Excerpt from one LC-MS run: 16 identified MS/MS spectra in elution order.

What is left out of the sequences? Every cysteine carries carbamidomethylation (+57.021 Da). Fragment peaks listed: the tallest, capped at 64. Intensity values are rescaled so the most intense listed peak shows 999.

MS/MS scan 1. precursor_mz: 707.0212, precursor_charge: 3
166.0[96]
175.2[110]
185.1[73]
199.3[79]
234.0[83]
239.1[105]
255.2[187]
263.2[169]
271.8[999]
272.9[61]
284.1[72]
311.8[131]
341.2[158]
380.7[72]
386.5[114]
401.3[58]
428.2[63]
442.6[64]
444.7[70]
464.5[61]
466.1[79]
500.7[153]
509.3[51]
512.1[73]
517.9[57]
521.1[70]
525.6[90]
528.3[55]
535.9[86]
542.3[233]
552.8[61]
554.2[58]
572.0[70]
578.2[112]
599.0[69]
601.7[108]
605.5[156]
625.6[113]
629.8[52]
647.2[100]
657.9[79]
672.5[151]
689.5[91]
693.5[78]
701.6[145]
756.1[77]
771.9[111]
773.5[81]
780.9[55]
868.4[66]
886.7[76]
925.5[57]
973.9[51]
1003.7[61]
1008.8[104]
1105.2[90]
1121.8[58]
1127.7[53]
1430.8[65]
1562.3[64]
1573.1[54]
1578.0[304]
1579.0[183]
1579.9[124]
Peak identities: 175.2 -> y1 +R, 542.3 -> y4 +PNR, 271.8 -> y4^2, 386.5 -> y6^2 +ND, 672.5 -> b6, 773.5 -> b7 +T, 1578.0 -> b15, 525.6 -> y4-17, 868.4 -> y7-17, 1430.8 -> y13-17, 255.2 -> b2-17, 1579.0 -> b15 iso1
Call: RDTTVVTGTTTTNNDPNRR 0.90
Modifications: none
Source protein: Uncharacterized protein (DR_2344, Q9RRY8)
Taxon: Deinococcus radiodurans

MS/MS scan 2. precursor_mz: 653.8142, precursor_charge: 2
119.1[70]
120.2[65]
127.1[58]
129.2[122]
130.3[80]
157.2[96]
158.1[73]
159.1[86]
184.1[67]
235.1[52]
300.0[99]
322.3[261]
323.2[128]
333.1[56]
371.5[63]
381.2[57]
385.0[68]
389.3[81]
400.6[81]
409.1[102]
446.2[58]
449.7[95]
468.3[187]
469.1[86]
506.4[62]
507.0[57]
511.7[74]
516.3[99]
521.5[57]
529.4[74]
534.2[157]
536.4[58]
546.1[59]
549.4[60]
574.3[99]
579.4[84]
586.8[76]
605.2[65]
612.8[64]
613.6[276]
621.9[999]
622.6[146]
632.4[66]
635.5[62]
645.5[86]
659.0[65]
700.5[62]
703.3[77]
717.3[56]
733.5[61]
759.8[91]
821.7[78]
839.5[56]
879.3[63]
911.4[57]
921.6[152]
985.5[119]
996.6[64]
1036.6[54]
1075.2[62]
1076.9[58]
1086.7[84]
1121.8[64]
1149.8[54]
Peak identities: 322.3 -> y2 +FR, 605.2 -> y5 +GPE, 468.3 -> b4, 985.5 -> b9, 157.2 -> y1-18, 1036.6 -> y9-17, 129.2 -> a1
Call: RPVDM[Oxidation]SGPEFR 0.90
Modifications: oxidation on M5
Source protein: Phage holin family protein (DR_0863, Q9RW06)
Taxon: Deinococcus radiodurans

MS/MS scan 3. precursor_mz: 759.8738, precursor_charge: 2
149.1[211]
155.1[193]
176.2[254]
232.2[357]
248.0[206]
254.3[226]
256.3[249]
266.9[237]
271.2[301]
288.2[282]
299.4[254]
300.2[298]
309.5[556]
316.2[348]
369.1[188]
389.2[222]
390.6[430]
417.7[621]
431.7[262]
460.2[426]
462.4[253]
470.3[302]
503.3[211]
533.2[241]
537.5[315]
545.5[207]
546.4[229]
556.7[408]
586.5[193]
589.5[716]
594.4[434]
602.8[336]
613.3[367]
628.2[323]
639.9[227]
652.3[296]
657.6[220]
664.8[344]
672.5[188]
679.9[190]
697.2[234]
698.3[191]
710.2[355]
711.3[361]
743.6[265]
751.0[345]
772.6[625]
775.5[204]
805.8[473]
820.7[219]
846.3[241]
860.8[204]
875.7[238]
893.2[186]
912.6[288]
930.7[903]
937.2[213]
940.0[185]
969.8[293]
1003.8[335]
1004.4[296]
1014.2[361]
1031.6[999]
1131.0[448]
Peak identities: 232.2 -> y2 +GR, 772.6 -> y8, 930.7 -> y10 +GT, 1031.6 -> y11 +T, 1131.0 -> y12 +V, 389.2 -> b4, 589.5 -> b6 +VT, 586.5 -> y6-18, 912.6 -> y10-18, 155.1 -> b2-18, 256.3 -> b3-18, 470.3 -> b5-18, 751.0 -> parent-18^2
Call: ATTDVTGTPAVSADGR 0.90
Modifications: none
Source protein: DUF4403 family protein (DR_2599, Q9RR95)
Taxon: Deinococcus radiodurans

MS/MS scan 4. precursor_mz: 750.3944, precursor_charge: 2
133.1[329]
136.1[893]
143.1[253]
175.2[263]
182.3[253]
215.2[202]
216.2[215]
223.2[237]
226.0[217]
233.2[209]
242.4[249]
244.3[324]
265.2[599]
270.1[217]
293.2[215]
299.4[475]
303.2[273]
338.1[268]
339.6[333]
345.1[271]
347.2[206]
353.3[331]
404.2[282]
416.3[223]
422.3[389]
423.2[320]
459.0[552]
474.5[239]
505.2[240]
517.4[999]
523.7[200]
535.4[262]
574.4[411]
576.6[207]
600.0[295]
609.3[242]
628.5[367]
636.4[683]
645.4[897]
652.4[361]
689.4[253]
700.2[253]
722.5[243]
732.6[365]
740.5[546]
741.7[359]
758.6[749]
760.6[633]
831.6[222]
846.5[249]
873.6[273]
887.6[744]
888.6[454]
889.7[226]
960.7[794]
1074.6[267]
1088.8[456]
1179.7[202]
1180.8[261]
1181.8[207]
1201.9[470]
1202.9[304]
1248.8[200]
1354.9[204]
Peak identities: 175.2 -> y1 +R, 760.6 -> y7, 831.6 -> y8 +A, 960.7 -> y9 +E, 1088.8 -> y10 +Q, 1201.9 -> y11 +I, 299.4 -> b3 +QAV, 740.5 -> b7, 1354.9 -> y13-17, 182.3 -> b2-18, 652.4 -> b6-17, 722.5 -> b7-18, 416.3 -> y3 or y8^2, 1202.9 -> y11 iso1
Call: QAVIQEAEASGQIR 0.98
Modifications: none
Source protein: Carbonic anhydrase (DR_2238, Q9RS89)
Taxon: Deinococcus radiodurans

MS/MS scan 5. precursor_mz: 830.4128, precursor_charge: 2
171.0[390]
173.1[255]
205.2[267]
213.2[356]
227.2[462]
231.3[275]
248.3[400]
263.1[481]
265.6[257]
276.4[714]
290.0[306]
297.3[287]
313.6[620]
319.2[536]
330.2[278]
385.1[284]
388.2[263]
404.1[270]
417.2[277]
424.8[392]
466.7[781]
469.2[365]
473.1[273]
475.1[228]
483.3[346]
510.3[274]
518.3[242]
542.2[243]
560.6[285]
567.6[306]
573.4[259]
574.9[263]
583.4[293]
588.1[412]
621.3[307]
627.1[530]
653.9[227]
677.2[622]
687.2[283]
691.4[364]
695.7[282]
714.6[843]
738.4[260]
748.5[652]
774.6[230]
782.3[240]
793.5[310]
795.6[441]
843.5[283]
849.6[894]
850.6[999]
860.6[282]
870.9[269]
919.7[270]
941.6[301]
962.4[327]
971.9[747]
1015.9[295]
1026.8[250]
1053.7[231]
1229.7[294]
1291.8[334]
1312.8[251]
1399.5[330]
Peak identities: 691.4 -> y6, 748.5 -> y7 +G, 849.6 -> y8 +T, 962.4 -> y9 +L, 1291.8 -> y12 +DLT, 171.0 -> b2 +VA, 1026.8 -> b11, 793.5 -> b8-18
Call: VATPDLTLTGGQSDER 0.90
Modifications: none
Source protein: Probable subtilase-type serine protease DR_A0283 (DR_A0283, Q9RYM8)
Taxon: Deinococcus radiodurans

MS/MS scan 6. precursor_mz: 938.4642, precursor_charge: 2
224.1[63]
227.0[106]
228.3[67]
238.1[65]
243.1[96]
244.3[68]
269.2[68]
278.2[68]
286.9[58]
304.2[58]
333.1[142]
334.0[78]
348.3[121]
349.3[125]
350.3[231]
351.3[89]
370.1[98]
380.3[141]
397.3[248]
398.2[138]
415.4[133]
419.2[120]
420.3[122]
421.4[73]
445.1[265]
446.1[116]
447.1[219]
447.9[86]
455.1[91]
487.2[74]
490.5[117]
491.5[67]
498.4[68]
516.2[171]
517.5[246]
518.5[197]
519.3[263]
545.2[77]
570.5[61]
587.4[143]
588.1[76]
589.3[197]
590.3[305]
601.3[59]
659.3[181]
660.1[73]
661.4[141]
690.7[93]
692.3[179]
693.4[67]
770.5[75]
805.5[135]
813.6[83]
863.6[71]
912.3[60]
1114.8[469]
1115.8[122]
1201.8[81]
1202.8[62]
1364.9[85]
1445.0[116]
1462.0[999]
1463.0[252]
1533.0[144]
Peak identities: 490.5 -> y5, 692.3 -> y7 +SD, 805.5 -> y8 +I, 1114.8 -> y11 +PLV, 1201.8 -> y12 +S, 1364.9 -> y13 +Y, 1462.0 -> y14 +P, 1533.0 -> y15 +A, 243.1 -> b3 +GGQ, 415.4 -> b5 +TA, 587.4 -> y6-18, 397.3 -> b5-18, 693.4 -> y7 iso1, 1115.8 -> y11 iso1, 1202.8 -> y12 iso1, 1463.0 -> y14 iso1
Call: GGQTAPYSPLVISDNGGSR 0.99
Modifications: none
Source protein: MurNAc-LAA domain-containing protein (DR_1469, Q9RUC0)
Taxon: Deinococcus radiodurans

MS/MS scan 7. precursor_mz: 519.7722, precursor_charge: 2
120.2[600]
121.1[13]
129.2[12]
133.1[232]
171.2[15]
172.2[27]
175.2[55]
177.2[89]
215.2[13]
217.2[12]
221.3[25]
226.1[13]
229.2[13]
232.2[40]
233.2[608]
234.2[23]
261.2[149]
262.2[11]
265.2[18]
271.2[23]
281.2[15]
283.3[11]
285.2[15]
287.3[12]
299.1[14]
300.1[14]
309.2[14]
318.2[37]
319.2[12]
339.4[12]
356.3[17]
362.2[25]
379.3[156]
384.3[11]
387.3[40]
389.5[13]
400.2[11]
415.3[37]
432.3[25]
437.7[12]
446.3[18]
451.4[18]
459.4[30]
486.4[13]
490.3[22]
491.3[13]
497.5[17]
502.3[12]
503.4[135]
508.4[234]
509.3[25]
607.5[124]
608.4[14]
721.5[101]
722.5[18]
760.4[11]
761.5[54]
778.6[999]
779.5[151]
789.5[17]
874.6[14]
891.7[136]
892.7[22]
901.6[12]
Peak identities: 175.2 -> y1 +R, 232.2 -> y2 +G, 379.3 -> y3 +F, 508.4 -> y4 +E, 607.5 -> y5 +V, 721.5 -> y6 +N, 778.6 -> y7 +G, 891.7 -> y8 +L, 261.2 -> b2 +FL, 318.2 -> b3 +G, 432.3 -> b4 +N, 362.2 -> y3-17, 490.3 -> y4-18, 761.5 -> y7-17, 415.3 -> b4-17, 233.2 -> a2, 503.4 -> a5, 509.3 -> y4 iso1, 608.4 -> y5 iso1, 722.5 -> y6 iso1, 779.5 -> y7 iso1, 892.7 -> y8 iso1
Call: FLGNVEFGR 0.99
Modifications: none
Source protein: Ferredoxin/ferredoxin--NADP reductase, putative (DR_0496, Q9RX19)
Taxon: Deinococcus radiodurans

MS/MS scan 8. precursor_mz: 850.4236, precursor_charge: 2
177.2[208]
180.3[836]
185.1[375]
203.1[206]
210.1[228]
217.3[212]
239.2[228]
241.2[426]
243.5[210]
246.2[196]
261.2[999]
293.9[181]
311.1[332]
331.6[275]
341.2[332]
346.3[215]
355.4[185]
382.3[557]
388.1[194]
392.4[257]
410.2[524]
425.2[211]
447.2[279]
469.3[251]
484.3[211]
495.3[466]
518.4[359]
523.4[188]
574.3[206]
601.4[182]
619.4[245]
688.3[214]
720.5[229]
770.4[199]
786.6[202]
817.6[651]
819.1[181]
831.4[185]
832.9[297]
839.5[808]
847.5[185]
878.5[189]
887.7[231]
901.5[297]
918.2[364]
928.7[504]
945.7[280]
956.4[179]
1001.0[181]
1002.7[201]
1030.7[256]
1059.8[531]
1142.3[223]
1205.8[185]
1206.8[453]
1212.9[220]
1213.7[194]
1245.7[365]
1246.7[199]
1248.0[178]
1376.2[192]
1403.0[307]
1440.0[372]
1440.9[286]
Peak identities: 246.2 -> y2 +VK, 447.2 -> y4 +SN, 518.4 -> y5 +A, 688.3 -> y7 +GL, 817.6 -> y8 +E, 945.7 -> y9 +Q, 1205.8 -> y11 +M[Oxidation]L, 1440.0 -> y13 +YA, 720.5 -> y13^2, 261.2 -> b2 +IM[Oxidation], 495.3 -> b4 +YA, 1440.9 -> y13 iso1
Call: IM[Oxidation]YAM[Oxidation]LQEGLASNVK 0.99
Modifications: oxidation on M2 and oxidation on M5
Source protein: DNA gyrase subunit A (gyrA, Q9RT53)
Taxon: Deinococcus radiodurans

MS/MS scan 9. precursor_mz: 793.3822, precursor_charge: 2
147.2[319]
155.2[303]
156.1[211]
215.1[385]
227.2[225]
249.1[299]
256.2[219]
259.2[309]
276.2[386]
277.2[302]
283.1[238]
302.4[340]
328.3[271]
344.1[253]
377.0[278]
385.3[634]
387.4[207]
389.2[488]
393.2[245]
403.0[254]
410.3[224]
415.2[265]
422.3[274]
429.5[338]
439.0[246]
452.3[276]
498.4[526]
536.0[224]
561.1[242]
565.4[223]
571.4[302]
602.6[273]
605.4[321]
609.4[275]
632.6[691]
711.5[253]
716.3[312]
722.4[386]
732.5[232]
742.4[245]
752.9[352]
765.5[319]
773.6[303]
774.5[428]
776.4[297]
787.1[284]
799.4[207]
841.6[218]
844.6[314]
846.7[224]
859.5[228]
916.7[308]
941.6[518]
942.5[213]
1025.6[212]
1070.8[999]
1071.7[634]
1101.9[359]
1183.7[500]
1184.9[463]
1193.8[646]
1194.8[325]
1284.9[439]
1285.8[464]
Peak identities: 147.2 -> y1 +K, 276.2 -> y2 +E, 389.2 -> y3 +I, 941.6 -> y7, 1070.8 -> y8 +E, 536.0 -> y8^2, 1183.7 -> y9 +L, 1284.9 -> y10 +T, 716.3 -> y11^2 +M[Oxidation], 155.2 -> b2 +GP, 302.4 -> b3 +M[Oxidation], 403.0 -> b4 +T, 385.3 -> b4-18, 498.4 -> b5-18, 742.4 -> b7-17, 942.5 -> y7 iso1, 1071.7 -> y8 iso1
Call: GPM[Oxidation]TLENYQFIEK 0.99
Modifications: oxidation on M3
Source protein: Catalase (katA, Q59337)
Taxon: Deinococcus radiodurans

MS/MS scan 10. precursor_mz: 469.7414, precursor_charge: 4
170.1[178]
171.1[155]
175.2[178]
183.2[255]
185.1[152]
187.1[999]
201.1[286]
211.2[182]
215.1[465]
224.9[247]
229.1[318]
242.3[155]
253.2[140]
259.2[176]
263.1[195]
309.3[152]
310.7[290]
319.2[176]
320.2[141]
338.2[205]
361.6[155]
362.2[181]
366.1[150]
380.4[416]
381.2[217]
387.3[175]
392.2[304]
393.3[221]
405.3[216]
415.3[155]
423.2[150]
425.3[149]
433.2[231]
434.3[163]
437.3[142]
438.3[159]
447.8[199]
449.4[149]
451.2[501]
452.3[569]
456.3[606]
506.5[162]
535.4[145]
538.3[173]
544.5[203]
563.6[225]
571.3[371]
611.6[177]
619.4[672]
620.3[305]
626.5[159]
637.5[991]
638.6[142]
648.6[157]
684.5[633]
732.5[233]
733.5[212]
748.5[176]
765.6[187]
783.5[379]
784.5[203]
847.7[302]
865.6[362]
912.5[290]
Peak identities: 319.2 -> y3 +GDK, 456.3 -> y4 +H, 571.3 -> y5 +D, 684.5 -> y6 +L, 783.5 -> y7 +V, 912.5 -> y8 +E, 506.5 -> y9^2 +V, 380.4 -> b3 +ELH, 637.5 -> b6 +SLG, 438.3 -> y4-18, 362.2 -> b3-18, 619.4 -> b6-18, 732.5 -> b7-18, 215.1 -> a2, 433.2 -> b8^2 or y12^3, 865.6 -> b8 or b16^2, 620.3 -> b6-18 iso1, 638.6 -> b6 iso1, 784.5 -> y7 iso1
Call: ELHSLGLDVEVLDHGDK 0.99
Modifications: none
Source protein: DNA-directed RNA polymerase subunit beta (rpoB, Q9RVV9)
Taxon: Deinococcus radiodurans

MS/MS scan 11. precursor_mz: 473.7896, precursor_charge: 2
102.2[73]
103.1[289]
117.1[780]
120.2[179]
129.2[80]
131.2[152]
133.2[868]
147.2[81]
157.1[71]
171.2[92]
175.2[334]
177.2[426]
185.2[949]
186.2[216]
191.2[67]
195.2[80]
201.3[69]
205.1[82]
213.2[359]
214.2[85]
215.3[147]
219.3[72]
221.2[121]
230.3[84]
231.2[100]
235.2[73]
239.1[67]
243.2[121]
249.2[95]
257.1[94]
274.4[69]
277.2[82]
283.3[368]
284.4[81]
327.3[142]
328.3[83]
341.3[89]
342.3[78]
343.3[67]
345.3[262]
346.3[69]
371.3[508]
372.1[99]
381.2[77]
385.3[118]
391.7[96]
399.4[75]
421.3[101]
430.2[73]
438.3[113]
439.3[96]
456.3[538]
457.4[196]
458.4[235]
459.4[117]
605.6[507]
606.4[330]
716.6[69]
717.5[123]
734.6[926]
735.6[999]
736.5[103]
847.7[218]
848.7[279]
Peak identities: 175.2 -> y1 +R, 274.4 -> y2 +V, 345.3 -> y3 +A, 458.4 -> y4 +L, 605.6 -> y5 +F, 734.6 -> y6 +E, 847.7 -> y7 +L, 213.2 -> b2 +VL, 342.3 -> b3 +E, 327.3 -> y3-18, 716.6 -> y6-18, 717.5 -> y6-17, 195.2 -> b2-18, 185.2 -> a2, 120.2 -> F immonium
Call: VLEFLAVR 0.99
Modifications: none
Source protein: Lon protease (lon, Q9RXG4)
Taxon: Deinococcus radiodurans

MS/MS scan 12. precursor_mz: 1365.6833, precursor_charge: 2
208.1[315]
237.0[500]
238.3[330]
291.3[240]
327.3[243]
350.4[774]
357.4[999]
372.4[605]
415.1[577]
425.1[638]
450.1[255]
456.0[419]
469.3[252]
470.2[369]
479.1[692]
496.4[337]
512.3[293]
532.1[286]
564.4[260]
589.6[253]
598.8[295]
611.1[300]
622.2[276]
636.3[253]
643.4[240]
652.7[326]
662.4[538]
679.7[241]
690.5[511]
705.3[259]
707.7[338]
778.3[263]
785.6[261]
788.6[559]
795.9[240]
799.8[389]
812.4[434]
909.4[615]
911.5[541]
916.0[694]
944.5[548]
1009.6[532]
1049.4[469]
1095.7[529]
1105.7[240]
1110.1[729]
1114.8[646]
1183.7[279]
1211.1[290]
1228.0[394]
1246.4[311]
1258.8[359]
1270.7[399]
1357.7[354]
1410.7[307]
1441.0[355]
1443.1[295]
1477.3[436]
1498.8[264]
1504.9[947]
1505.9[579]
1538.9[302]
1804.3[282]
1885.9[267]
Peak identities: 291.3 -> y3 +SGK, 532.1 -> y6 +PSG, 589.6 -> y7 +G, 690.5 -> y8 +T, 1504.9 -> y16, 1804.3 -> y19 +VSI, 357.4 -> b3 +QNN, 470.2 -> b4 +L, 812.4 -> b7 +QDV, 909.4 -> b8-18, 1095.7 -> b10-18, 1009.6 -> b9-17 or y21^2, 1505.9 -> y16 iso1
Call: QNNLQDVDVSIPLGTM[Oxidation]TVVTGPSGSGK 0.90
Modifications: oxidation on M16
Source protein: UvrABC system protein A (uvrA, Q46577)
Taxon: Deinococcus radiodurans

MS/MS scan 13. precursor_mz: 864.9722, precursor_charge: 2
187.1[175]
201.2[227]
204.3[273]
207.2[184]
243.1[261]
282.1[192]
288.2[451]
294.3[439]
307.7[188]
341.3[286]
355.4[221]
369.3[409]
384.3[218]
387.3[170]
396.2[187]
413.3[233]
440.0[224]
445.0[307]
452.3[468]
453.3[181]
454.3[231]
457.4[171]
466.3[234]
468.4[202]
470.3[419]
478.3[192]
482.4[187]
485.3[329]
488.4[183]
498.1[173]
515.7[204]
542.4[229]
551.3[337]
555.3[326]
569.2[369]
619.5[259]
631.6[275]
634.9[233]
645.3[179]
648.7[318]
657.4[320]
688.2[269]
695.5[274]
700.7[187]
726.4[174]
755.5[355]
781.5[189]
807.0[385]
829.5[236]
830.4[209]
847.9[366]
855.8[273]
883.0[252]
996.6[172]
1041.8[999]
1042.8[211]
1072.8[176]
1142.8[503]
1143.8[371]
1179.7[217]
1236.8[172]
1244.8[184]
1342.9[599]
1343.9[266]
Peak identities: 204.3 -> y2 +GK, 829.5 -> y8, 1041.8 -> y10 +PD, 1142.8 -> y11 +T, 1342.9 -> y13 +TV, 187.1 -> b2 +DA, 288.2 -> b3 +T, 387.3 -> b4 +V, 488.4 -> b5 +T, 369.3 -> b4-18, 470.3 -> b5-18, 1042.8 -> y10 iso1, 1143.8 -> y11 iso1, 1343.9 -> y13 iso1
Call: DATVTVTPDQLSLAIGK 0.99
Modifications: none
Source protein: Transcription termination/antitermination protein NusA (nusA, Q9RTG7)
Taxon: Deinococcus radiodurans

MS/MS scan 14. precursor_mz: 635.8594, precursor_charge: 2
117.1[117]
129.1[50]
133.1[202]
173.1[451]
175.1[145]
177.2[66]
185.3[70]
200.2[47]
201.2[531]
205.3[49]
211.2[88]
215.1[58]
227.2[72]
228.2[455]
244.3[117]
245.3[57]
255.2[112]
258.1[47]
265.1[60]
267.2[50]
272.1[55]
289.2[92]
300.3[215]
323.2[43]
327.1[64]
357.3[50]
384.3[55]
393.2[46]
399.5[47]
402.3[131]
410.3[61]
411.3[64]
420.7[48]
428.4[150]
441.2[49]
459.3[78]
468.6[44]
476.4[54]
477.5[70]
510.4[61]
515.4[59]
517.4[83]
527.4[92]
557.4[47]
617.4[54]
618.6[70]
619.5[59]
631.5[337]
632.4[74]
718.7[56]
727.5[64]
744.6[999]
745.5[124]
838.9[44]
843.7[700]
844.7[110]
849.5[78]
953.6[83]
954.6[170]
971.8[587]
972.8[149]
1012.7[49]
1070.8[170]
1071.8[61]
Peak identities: 175.1 -> y1 +R, 289.2 -> y2 +N, 402.3 -> y3 +L, 517.4 -> y4 +D, 631.5 -> y5 +N, 744.6 -> y6 +L, 843.7 -> y7 +V, 971.8 -> y8 +Q, 1070.8 -> y9 +V, 201.2 -> b2 +SL, 300.3 -> b3 +V, 428.4 -> b4 +Q, 527.4 -> b5 +V, 384.3 -> y3-18, 727.5 -> y6-17, 953.6 -> y8-18, 410.3 -> b4-18, 411.3 -> b4-17, 510.4 -> b5-17, 173.1 -> a2, 954.6 -> y8-17 or a9, 632.4 -> y5 iso1, 745.5 -> y6 iso1, 844.7 -> y7 iso1, 972.8 -> y8 iso1, 1071.8 -> y9 iso1
Call: SLVQVLNDLNR 0.99
Modifications: none
Source protein: Carboxyl-terminal protease, putative (DR_1551, Q9RU43)
Taxon: Deinococcus radiodurans

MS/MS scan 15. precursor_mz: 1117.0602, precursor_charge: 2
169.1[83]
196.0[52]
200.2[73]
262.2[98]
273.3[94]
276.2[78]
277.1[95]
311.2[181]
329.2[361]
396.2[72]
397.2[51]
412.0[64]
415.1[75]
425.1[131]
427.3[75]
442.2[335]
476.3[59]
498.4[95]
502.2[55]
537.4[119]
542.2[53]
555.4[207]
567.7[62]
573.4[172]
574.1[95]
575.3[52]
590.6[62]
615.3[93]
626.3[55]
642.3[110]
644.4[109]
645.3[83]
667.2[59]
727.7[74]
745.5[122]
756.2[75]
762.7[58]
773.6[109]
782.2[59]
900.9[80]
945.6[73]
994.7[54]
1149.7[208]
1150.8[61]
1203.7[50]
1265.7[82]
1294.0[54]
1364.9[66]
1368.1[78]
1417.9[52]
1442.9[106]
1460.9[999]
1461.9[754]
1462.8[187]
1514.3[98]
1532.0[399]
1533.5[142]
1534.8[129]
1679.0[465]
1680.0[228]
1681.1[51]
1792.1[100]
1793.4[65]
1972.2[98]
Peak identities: 276.2 -> y2 +TR, 476.3 -> y4 +AE, 573.4 -> y5 +P, 644.4 -> y6 +A, 1149.7 -> y10, 1460.9 -> y13 +PVD, 1532.0 -> y14 +A, 1679.0 -> y15 +F, 1792.1 -> y16 +L, 329.2 -> b3 +EAQ, 442.2 -> b4 +I, 555.4 -> b5 +L, 773.6 -> b7 +FA, 1442.9 -> b13, 311.2 -> b3-18, 425.1 -> b4-17, 537.4 -> b5-18, 745.5 -> a7, 1150.8 -> y10 iso1, 1461.9 -> y13 iso1, 1680.0 -> y15 iso1
Call: EAQILFAPVDTEQFAPAETR 0.99
Modifications: none
Source protein: First mannosyl transferase (DR_A0040, Q9RZB4)
Taxon: Deinococcus radiodurans

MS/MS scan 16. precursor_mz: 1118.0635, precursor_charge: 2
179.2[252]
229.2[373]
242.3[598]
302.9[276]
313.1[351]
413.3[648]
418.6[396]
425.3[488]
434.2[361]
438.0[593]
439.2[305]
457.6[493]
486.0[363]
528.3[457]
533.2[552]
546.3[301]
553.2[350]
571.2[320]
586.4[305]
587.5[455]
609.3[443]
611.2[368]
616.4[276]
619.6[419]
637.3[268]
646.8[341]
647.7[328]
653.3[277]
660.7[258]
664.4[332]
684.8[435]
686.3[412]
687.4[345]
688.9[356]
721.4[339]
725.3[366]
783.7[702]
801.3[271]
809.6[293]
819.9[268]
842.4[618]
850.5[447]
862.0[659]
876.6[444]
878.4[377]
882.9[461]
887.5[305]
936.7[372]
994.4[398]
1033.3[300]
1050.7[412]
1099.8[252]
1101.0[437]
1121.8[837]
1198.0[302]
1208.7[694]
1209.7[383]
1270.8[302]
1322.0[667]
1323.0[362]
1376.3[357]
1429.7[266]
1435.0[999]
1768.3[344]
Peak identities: 457.6 -> y4, 586.4 -> y5 +E, 1050.7 -> y9, 1121.8 -> y10 +A, 1208.7 -> y11 +S, 1322.0 -> y12 +I, 1435.0 -> y13 +I, 801.3 -> y15-18^2, 413.3 -> b4-18, 1209.7 -> y11 iso1, 1323.0 -> y12 iso1
Call: DVESADALIISAYSLTEGPQR 0.99
Modifications: none
Source protein: Carbohydrate kinase, PfkB family (DR_1525, Q9RU69)
Taxon: Deinococcus radiodurans

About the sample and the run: This one is from Deinococcus radiodurans R1 = ATCC 13939 = DSM 20539. The study searches for proteins in Deinococcus radiodurans that preferentially bind RNA carrying the oxidative lesion 8-oxoG. Whole-cell lysates were pulled down with biotinylated RNA oligonucleotides carrying 8-oxoG or unmodified guanine, and the bound proteins were identified by LC-MS/MS and compared between the two baits. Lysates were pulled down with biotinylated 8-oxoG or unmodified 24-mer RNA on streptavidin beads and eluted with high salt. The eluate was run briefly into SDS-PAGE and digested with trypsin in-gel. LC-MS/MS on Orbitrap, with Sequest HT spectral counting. The sample: strain: R1 (ATCC 13939); material: whole-cell lysate; genotype: wild type; treatment: 8-oxoG-modified RNA bait; medium: TGY; time: harvested at OD600 0.8; extract: RNA affinity pull-down eluate. The digesting enzyme was trypsin. The peptide ions were fragmented by HCD. Fragment masses are of low resolution, good to about 0.5 m/z.